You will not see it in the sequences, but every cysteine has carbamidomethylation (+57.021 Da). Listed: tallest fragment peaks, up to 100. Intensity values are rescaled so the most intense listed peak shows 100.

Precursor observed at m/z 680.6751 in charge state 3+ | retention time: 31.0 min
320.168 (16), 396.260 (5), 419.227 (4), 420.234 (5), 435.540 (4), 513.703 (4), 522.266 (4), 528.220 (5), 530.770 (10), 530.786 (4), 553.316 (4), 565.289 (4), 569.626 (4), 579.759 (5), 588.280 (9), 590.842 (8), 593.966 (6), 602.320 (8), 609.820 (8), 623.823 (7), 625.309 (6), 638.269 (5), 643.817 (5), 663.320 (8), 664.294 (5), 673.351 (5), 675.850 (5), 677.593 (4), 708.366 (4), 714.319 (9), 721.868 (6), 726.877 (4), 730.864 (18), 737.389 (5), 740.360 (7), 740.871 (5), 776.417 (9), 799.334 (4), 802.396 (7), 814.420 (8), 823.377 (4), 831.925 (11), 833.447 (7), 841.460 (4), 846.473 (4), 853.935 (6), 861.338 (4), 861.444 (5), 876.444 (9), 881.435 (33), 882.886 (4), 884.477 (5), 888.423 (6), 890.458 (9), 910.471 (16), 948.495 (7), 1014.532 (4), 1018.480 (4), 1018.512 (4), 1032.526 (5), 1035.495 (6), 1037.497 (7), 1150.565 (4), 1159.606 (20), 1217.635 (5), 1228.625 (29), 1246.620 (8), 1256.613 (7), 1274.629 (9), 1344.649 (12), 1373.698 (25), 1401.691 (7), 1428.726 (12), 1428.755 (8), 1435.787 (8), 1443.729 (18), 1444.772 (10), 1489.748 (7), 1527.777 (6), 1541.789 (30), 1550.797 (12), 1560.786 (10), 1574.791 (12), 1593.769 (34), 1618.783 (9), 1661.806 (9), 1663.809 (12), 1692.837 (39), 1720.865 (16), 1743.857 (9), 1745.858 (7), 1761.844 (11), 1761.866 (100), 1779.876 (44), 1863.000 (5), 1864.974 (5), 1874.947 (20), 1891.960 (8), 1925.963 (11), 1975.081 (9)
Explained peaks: {"y15": 1720.865, "y16++": 910.471, "b4": 419.227, "b11++": 602.320, "b12++": 675.850, "b13++": 740.360, "b14": 1593.769, "b15": 1692.837, "b16": 1779.876, "b16++": 890.458, "y13-NH3": 1489.748, "y14-H2O++": 802.396, "b16-H2O": 1761.866, "b16-H2O++": 881.435, "b17-H2O": 1874.947, "int PLGK": 396.260, "int HFEN": 528.220}
Top hit: GYVVDPLGKHHFENVSIE
Probability: 0.99
Mods: none | Formula: C93H138N24O28 | Calculated monoisotopic mass: 2039.0112 Da | Error: -3.8 ppm | Backbone bonds with an ion: 9 of 17

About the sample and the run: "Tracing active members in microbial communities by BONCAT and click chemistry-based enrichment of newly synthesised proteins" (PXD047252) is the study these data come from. The study's record names Saccharomyces cerevisiae and Escherichia coli str. K-12 substr. W3110. The enzyme used for digestion was trypsin. Tandem mass spectra were obtained on Bruker Daltonics timsTOF series.